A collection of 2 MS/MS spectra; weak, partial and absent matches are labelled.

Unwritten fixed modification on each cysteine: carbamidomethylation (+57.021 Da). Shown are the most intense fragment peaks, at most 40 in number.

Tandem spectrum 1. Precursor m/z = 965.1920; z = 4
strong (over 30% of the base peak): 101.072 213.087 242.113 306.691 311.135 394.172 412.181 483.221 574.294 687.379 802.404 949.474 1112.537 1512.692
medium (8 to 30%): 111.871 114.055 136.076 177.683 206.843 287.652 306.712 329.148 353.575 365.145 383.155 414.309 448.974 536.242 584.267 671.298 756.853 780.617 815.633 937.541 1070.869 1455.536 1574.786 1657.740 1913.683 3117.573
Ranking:
1) [Acetyl]-AQSTATSPDGGTTFEHLWSSLEPDSTYFDLPQSSR - 90%
Formula: C168H245N43O62 | Mass error: +1.3 ppm | Intensity explained: 67% | Species: Homo sapiens
Labelled peaks:
ion	m/z
y5	574.294
y5^2	287.652
y6 +L	687.379
y7 +D	802.404
y8 +F	949.474
y9 +Y	1112.537
y13	1512.692
y13^2	756.853
b1 +[Acetyl]-A	114.055
b2 +Q	242.113
b3 +S	329.148
b3-18	311.135
b4-18	412.181
b5-18	483.221
b6-18	584.267
b7-18	671.298
int PD	213.087
immonium Q	101.072
immonium Y	136.076

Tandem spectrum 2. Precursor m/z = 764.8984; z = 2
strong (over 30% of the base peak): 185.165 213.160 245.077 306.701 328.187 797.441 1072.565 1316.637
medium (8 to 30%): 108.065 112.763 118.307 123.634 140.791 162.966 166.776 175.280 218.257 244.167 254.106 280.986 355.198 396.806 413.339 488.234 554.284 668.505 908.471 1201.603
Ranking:
1) VLDANKMAAPSQQR - 60%
Labelled peaks:
ion	m/z
y11	1201.603
y12 +D	1316.637
b2 +VL	213.160
b3 +D	328.187
a2	185.165

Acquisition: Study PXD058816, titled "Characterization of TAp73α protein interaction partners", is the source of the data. Sample origin: Homo sapiens. Proteolytic enzyme: trypsin. Spectra were recorded on Q Exactive HF using HCD fragmentation.